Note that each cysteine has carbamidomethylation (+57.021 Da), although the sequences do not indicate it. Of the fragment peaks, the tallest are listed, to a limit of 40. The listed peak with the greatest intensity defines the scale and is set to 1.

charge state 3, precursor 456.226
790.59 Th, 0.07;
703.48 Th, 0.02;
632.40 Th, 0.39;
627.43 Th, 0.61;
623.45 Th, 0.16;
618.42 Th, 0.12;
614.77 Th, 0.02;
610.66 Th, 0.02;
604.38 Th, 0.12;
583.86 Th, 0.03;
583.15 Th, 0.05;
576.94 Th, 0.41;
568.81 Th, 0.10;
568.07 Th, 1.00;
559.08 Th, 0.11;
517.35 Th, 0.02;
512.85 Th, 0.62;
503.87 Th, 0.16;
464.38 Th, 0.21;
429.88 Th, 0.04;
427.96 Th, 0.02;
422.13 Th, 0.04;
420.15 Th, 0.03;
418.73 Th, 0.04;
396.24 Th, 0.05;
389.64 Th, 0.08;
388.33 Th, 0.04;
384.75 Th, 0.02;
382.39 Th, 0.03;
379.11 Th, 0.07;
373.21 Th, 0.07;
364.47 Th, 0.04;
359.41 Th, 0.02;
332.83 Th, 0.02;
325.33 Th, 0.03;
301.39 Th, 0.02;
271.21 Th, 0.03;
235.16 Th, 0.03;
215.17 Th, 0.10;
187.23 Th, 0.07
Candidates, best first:
  LTQPHSVSESPGK (99%)
Modifications: none
Elemental formula: C58H95N17O21
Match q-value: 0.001
Source protein: Immunoglobulin lambda variable 6-57 (IGLV6-57, P01721)
Position in protein: 23-35
Annotated peaks:
mz,ion
301.39,y3
388.33,y4
517.35,y5
604.38,y6
703.48,y7
790.59,y8
464.38,y9++
512.85,y10++
576.94,y11++
627.43,y12++
215.17,b2
332.83,b6++
382.39,b7++
503.87,y10-H2O++
568.07,y11-H2O++
618.42,y12-H2O++
325.33,b3-H2O

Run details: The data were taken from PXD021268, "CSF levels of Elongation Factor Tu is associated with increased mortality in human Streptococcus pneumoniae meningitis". The sample originates from Homo sapiens. Sample conditions: material: cerebrospinal fluid; clinical group: pneumococcal meningitis; time: hospital admission, before antibiotics. Digestion protease: trypsin. The peptide ions were fragmented by CID; the mass spectrometer was LTQ Orbitrap. Expect fragment mass errors of up to 0.5 m/z.